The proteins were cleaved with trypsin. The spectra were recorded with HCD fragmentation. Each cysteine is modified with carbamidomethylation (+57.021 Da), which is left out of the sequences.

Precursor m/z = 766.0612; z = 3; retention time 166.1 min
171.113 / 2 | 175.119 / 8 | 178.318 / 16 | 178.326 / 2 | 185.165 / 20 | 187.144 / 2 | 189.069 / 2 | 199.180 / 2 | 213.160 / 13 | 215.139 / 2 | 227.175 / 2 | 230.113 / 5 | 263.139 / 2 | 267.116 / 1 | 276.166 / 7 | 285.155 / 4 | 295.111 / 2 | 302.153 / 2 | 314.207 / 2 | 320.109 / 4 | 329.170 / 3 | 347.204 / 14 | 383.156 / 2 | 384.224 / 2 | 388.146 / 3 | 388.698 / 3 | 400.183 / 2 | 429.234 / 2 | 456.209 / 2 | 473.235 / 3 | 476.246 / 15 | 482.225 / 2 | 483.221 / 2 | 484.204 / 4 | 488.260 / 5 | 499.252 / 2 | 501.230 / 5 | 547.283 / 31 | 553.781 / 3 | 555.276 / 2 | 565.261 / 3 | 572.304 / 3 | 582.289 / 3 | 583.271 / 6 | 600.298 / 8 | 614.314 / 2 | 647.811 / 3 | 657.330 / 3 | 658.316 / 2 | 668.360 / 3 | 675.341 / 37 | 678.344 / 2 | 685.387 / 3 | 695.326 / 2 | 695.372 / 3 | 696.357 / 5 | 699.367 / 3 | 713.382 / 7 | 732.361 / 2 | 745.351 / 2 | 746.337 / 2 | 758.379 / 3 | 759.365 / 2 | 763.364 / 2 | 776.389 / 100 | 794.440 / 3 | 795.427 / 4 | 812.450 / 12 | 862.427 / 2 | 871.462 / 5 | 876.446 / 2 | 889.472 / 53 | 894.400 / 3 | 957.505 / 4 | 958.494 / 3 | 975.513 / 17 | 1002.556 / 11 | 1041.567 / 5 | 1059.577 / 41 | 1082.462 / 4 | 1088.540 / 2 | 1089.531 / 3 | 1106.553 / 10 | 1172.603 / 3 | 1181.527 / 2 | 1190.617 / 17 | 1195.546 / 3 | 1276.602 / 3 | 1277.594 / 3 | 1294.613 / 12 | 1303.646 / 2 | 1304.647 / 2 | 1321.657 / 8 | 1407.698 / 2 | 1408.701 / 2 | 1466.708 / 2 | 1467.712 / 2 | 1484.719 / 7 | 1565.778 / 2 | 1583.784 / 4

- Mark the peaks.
  171.113 is internal GI | 175.119 is y1 | 185.165 is a2 | 187.144 is internal LT-CO | 189.069 is internal MG | 199.180 is internal LL-CO | 213.160 is b2 | 215.139 is internal LT | 227.175 is internal LL | 230.113 is y4-NH3 2+ | 263.139 is internal VY | 267.116 is internal YM-CO | 276.166 is y2 | 285.155 is internal NGI | 295.111 is internal YM | 302.153 is internal MGL | 314.207 is b3 | 320.109 is internal MMG | 329.170 is y6-H2O 2+ | 347.204 is y3 | 384.224 is internal NGIV | 388.146 is internal TDNG | 388.698 is y7 2+ | 400.183 is internal DNGI | 429.234 is b4 | 476.246 is y4 | 547.283 is y5 | 572.304 is a6 | 582.289 is b6-H2O | 583.271 is b6-NH3 | 600.298 is b6 | 657.330 is y6-H2O | 658.316 is y6-NH3 | 675.341 is y6 | 685.387 is a7 | 695.372 is b7-H2O | 696.357 is b7-NH3 | 713.382 is b7 | 758.379 is y7-H2O | 759.365 is y7-NH3 | 776.389 is y7 | 794.440 is b8-H2O | 795.427 is b8-NH3 | 812.450 is b8 | 871.462 is y8-H2O | 889.472 is y8 | 957.505 is b9-H2O | 958.494 is b9-NH3 | 975.513 is b9 | 1002.556 is y9 | 1041.567 is y10-H2O | 1059.577 is y10 | 1088.540 is b10-H2O | 1089.531 is b10-NH3 | 1106.553 is b10 | 1172.603 is y11-H2O | 1190.617 is y11 | 1276.602 is b12-H2O | 1277.594 is b12-NH3 | 1294.613 is b12 | 1303.646 is y12-H2O | 1304.647 is y12-H2O isotope | 1321.657 is y12 | 1407.698 is b13 | 1408.701 is b13 isotope | 1466.708 is y13-H2O | 1467.712 is y13-H2O isotope | 1484.719 is y13 | 1565.778 is y14-H2O | 1583.784 is y14

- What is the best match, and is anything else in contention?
  IVTDNGIVYMMGLLTQAEATR (confidence 0.99)

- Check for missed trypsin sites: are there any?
  Missed cleavages: none.

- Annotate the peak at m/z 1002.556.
  Peak m/z 1002.556 -> y9: the last 9 residues (LLTQAEATR), charge 1+.